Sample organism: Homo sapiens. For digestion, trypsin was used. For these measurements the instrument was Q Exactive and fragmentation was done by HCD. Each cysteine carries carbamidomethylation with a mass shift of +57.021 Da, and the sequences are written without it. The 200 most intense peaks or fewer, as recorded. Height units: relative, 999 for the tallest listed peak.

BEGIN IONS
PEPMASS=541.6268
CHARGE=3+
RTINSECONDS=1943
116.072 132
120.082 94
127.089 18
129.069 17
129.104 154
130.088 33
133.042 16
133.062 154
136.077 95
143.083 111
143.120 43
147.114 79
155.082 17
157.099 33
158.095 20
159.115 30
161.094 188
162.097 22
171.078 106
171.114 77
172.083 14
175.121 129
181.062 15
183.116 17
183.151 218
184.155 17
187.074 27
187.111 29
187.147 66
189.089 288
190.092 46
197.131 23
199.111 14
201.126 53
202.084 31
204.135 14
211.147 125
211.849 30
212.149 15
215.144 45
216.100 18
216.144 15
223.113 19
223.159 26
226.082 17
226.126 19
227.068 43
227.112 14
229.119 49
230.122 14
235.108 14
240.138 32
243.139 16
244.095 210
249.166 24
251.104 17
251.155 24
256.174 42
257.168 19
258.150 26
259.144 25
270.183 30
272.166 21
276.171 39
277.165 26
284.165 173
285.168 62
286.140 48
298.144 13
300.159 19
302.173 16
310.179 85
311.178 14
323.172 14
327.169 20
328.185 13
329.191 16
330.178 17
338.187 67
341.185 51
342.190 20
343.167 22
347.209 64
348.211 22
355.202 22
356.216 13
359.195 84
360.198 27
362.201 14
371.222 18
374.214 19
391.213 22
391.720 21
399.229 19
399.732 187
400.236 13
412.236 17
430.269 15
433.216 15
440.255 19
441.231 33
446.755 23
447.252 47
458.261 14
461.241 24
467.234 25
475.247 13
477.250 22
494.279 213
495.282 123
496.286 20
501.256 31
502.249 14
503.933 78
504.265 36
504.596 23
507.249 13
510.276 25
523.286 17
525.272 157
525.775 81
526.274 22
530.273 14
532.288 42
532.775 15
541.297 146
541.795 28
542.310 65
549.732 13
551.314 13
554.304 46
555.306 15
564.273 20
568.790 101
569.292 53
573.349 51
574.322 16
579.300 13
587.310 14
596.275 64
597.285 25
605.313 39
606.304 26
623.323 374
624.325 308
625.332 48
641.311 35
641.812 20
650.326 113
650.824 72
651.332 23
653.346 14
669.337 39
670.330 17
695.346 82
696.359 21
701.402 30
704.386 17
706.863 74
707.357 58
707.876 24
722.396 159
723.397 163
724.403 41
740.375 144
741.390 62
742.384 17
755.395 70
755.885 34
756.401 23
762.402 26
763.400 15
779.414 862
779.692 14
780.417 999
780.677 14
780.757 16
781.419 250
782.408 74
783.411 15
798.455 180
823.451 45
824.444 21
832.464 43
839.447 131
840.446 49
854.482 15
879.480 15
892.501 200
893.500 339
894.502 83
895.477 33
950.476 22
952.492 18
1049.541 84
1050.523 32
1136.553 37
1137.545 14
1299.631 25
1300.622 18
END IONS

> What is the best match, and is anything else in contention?
LPIYSPEKVEEYR
Match confidence: 0.99

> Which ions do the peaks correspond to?
175.121 y1 | 338.187 y2 | 467.234 y3 | 596.275 y4 | 695.346 y5 | 823.451 y6 | 952.492 y7 | 1049.541 y8 | 525.272 y8++ | 568.790 y9++ | 1299.631 y10 | 650.326 y10++ | 706.863 y11++ | 755.395 y12++ | 503.933 y12+++ | 211.147 b2 | 158.095 y1-NH3 | 641.311 y10-H2O++ | 183.151 a2 | 136.077 imm Y | 184.155 a2 isotope | 212.149 b2 isotope | 504.265 y12+++ isotope | 504.596 y12+++ 2nd isotope | 525.775 y8++ isotope | 526.274 y8++ 2nd isotope | 569.292 y9++ isotope | 641.812 y10-H2O++ isotope | 650.824 y10++ isotope | 651.332 y10++ 2nd isotope